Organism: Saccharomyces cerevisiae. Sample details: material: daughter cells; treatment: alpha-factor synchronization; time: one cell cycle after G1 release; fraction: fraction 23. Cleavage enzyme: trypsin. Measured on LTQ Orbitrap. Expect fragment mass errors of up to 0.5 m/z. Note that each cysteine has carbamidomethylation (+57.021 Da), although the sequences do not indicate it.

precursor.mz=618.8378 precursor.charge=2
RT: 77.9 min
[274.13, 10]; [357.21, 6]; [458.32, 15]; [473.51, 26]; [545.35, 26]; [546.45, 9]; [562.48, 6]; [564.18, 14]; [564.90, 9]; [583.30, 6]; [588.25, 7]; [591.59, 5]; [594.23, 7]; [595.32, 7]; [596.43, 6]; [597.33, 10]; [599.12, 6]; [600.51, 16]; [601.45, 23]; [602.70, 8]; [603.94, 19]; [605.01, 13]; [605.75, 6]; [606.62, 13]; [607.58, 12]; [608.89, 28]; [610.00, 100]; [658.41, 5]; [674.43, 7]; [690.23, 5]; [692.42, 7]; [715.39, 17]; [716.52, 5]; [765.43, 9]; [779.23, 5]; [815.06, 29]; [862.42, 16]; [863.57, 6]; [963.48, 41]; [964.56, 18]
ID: LCTFGISTPIK
Conf.: 0.99
Formula: C56H93N13O16S
Calculated monoisotopic mass: 1235.6584 Da
Explained intensity: 54%
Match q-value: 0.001
Protein match: YAP1-binding protein 1 (YBP1, P38315)
Peak identities: 274.13 [b2], 458.32 [y4], 473.51 [y9-H2O(2+)], 545.35 [y5], 546.45 [y5+i], 562.48 [y10(2+)], 610.00 [prec-H2O(2+)], 658.41 [y6], 674.43 [b6-H2O], 692.42 [b6], 715.39 [y7], 716.52 [y7+i], 779.23 [b7], 862.42 [y8 or b8-H2O], 963.48 [y9], 964.56 [y9+i]